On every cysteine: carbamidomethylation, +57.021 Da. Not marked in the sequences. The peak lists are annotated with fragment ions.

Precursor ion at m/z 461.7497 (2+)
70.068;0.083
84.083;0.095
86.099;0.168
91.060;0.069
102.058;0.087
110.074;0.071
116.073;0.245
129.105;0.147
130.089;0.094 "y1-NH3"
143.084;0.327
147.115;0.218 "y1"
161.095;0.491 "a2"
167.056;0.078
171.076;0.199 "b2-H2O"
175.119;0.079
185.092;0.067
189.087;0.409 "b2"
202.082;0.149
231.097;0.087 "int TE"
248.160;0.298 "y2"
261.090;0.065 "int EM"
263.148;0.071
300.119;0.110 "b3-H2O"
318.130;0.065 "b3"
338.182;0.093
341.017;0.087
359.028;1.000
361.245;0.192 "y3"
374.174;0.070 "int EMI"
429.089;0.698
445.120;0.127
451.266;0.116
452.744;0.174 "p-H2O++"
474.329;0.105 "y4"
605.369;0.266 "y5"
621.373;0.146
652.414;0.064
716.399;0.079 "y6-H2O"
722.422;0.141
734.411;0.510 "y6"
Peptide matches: {"STEMILTK": 0.99}
PTMs: none; Precursor error: +0.8 ppm; Species: Homo sapiens; Neutral mass: 921.485 Da; Order taken from the database: S1-T2

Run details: Origin (species): Homo sapiens. Recorded for this sample: strain: U2OS; treatment: untreated; time: 0 h; extract: His10-SUMO-2 conjugate purification (denaturing). Proteolytic enzyme: trypsin. The technique used to fragment the peptides was HCD.